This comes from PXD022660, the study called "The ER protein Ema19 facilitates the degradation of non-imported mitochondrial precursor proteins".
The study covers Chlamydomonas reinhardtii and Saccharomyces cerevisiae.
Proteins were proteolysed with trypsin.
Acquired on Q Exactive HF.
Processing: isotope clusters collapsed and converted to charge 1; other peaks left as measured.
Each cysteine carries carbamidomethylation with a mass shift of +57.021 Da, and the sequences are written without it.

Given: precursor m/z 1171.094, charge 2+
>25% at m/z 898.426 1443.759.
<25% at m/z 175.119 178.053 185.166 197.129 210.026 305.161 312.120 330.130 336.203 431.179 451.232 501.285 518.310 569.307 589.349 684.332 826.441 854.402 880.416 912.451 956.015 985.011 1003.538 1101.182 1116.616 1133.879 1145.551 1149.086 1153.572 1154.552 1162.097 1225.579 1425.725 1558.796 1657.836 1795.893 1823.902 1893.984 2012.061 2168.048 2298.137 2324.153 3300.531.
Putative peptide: (ac)-ASETPRVDPTEISNVNAPVFR
Chance of being right: 0.99
Modified residues: acetylation on the N-terminus
Formula: C101H161N29O35
Monoisotopic mass: 2340.1710 Da
Matched intensity: 78%
Species: Saccharomyces cerevisiae
Neutral mass: 2340.173 Da
Stretches of unproven order: A1-E3, P5-R6, P9-E11, S13-N16, P18-F20
What each peak is: 175.119: y1+ | 197.129: int. PV | 305.161: y2-NH3+ | 312.120: b3-H2O+ | 330.130: b3+ | 431.179: b4+ | 501.285: y4-NH3+ | 518.310: y4+ | 589.349: y5+ | 684.332: b6+ | 880.416: b8-H2O+ | 898.426: b8+ | 912.451: b17++ | 956.015: y17++ | 1003.538: y9+ | 1116.616: y10+ | 1162.097: parent-H2O++ | 1225.579: b11+ | 1443.759: y13+ | 1558.796: y14+ | 1657.836: y15+ | 1795.893: a17+ | 1823.902: b17+ | 1893.984: y17-NH3+ | 2012.061: y18+